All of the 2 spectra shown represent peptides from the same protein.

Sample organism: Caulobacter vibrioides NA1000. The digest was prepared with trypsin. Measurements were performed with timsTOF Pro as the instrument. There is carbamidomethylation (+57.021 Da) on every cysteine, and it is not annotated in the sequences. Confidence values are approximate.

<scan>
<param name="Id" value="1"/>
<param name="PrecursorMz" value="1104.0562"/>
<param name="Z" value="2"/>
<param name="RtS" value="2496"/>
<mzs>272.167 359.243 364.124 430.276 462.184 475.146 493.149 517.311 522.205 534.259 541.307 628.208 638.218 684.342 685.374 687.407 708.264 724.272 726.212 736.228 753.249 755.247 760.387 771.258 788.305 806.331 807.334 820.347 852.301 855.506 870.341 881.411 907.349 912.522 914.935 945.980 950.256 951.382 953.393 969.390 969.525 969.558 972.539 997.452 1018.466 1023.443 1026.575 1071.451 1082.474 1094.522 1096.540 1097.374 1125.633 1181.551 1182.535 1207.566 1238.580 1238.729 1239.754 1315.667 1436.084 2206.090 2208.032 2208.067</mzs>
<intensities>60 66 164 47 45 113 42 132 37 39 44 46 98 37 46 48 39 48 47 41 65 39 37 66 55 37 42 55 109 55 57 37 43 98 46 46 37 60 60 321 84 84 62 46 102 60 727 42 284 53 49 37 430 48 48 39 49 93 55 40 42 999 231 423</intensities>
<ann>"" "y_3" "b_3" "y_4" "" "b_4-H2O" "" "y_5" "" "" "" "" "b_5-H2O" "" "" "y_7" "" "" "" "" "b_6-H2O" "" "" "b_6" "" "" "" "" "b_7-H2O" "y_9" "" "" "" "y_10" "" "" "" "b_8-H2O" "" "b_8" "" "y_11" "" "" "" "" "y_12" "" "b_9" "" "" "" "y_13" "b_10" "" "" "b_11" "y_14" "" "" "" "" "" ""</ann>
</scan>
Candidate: ESM[Oxidation]EYDVVIVGGGPAGLSAAIR (prob. 0.99)

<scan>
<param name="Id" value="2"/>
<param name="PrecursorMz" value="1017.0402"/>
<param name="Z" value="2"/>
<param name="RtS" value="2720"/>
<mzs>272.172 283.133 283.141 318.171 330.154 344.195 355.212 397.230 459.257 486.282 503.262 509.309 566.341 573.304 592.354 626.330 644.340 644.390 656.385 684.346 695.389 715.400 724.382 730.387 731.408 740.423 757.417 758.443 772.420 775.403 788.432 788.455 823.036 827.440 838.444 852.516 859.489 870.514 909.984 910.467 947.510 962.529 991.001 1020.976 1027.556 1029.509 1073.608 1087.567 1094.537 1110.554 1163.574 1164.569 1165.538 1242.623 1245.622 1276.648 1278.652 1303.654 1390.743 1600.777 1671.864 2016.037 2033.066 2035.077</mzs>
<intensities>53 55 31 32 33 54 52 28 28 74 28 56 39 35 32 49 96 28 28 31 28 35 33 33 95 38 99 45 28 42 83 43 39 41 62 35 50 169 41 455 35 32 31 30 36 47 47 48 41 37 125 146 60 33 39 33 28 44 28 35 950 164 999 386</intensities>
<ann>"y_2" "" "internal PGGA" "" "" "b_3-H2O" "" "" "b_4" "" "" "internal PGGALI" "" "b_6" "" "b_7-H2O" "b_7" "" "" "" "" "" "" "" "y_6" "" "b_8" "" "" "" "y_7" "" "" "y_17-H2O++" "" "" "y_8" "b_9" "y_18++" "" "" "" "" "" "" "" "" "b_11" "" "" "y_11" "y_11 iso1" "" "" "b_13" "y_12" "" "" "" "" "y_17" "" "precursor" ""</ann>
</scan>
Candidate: LTFPGGALIGCSAGFVNVPR (prob. 0.99)

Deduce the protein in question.
Electron transfer flavoprotein-ubiquinone oxidoreductase (fzeA, A0A0H3C7Z9).

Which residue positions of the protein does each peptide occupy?
ESMEYDVVIVGGGPAGLSAAIR (8-29), LTFPGGALIGCSAGFVNVPR (319-338).

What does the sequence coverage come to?
The coverage comes to 42 of 558 residues, or 8%.